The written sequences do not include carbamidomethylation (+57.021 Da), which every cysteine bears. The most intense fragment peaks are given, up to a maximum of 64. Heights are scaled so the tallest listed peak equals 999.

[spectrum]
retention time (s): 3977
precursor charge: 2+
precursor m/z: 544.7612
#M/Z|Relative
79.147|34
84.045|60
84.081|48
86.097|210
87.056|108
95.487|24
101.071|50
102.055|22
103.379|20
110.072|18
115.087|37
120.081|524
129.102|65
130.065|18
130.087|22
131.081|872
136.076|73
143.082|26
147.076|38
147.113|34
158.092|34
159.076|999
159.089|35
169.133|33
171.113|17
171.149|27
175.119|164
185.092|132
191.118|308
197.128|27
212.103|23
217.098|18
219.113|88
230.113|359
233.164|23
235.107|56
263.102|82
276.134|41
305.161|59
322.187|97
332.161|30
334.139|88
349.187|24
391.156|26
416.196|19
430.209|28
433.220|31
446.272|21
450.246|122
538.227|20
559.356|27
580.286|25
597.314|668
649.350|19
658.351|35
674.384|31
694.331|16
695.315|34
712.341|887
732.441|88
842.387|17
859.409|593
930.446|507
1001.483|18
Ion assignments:
- y1 +R, 175.119
- y2 +F, 322.187
- y3 +Q, 450.246
- y4 +F, 597.314
- y5 +D, 712.341
- y6 +F, 859.409
- y6++, 430.209
- y7 +A, 930.446
- y8 +A, 1001.483
- b2 +SA, 159.076
- b3 +A, 230.113
- y1-NH3, 158.092
- y2-NH3, 305.161
- y3-NH3, 433.220
- y4-NH3, 580.286
- y5-H2O, 694.331
- y5-NH3, 695.315
- y6-NH3, 842.387
- b3-H2O, 212.103
- a2, 131.081
- int. AA-CO, 115.087
- int. AA, 143.082
- int. AF-CO, 191.118
- int. AF, 219.113
- int. FD-CO, 235.107
- int. FD, 263.102
- int. FQ, 276.134
- int. AFD, 334.139
- int. FDFQ, 538.227
- immonium Q-NH3, 84.045
- immonium Q, 101.071
- immonium F, 120.081
Top candidate: SAAFDFQFR
Confidence: confident
Modified residues: none; Calculated mass: 1087.5087 Da; Mass error: -0.8 ppm; Backbone bonds with an ion: 8 of 8; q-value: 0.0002; Protein: Alpha amylase, catalytic domain protein (PBR_0328, D8DXX9); Protein's organism: Segatella baroniae; Neutral mass: 1087.508 Da

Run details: Material from Segatella baroniae B14 was analysed. Conditions of this sample: strain: B14; material: cells; medium: M2-B. The proteins were cleaved with trypsin. Instrument and fragmentation method: Q Exactive HF, HCD.